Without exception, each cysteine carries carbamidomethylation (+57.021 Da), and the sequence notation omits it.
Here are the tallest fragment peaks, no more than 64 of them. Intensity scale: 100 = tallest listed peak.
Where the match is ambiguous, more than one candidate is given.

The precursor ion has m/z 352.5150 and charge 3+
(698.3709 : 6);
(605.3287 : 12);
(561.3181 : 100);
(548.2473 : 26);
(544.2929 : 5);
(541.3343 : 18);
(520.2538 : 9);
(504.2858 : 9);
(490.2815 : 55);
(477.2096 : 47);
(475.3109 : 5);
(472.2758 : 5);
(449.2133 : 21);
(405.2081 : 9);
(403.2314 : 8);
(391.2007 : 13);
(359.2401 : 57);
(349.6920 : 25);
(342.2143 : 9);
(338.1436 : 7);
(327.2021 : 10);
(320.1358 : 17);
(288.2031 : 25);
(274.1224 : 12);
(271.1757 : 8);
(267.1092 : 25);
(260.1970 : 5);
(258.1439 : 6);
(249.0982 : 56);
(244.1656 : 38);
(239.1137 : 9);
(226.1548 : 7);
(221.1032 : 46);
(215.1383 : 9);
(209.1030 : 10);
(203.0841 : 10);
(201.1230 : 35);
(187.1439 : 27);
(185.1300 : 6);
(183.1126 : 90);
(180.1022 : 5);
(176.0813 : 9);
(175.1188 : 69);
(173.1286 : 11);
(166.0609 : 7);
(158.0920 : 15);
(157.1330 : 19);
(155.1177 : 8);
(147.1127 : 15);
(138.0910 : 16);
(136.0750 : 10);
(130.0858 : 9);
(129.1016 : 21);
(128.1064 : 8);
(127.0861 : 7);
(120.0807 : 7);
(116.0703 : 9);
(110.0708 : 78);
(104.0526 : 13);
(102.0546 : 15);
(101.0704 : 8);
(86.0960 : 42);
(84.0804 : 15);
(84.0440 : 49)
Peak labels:
y1 +R	175.1188
y2 +I	288.2031
y3 +A	359.2401
y4 +M	490.2815
y5 +A	561.3181
y6 +H	698.3709
y6++	349.6920
y1-NH3	158.0920
y2-NH3	271.1757
y3-NH3	342.2143
y5-NH3	544.2929
y7-H2O++	405.2081
b4-H2O	477.2096
b5-H2O	548.2473
a1	102.0546
a2	201.1230
int(AI-CO)	157.1330
int(AI)	185.1300
int(AM)	203.0841
int(HA)	209.1030
int(EH-CO)	239.1137
int(EH-H2O)	249.0982
int(EH)	267.1092
int(AMA)	274.1224
int(EHA-H2O)	320.1358
int(EHA)	338.1436
Imm-E-H2O	84.0440
Imm-L/I	86.0960
Imm-M	104.0526
Imm-H	110.0708
Best hit: EVEHAMAIR
Estimated confidence: confident, 99%
Modified residues: none
Formula: C44H74N14O14S
Monoisotopic mass: 1054.5230 Da
Mass error: +0.2 ppm
Matched intensity: 63%
Cleavages seen: 6 of 8
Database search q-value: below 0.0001
Observed mass: 1054.523 Da

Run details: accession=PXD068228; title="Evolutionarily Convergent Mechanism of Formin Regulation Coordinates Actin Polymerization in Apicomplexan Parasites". The sample analysed here came from Toxoplasma gondii ME49. The sample: strain: ME49; extract: in-gel tryptic digest. Enzyme used for proteolysis: trypsin. Instrument: Orbitrap Eclipse.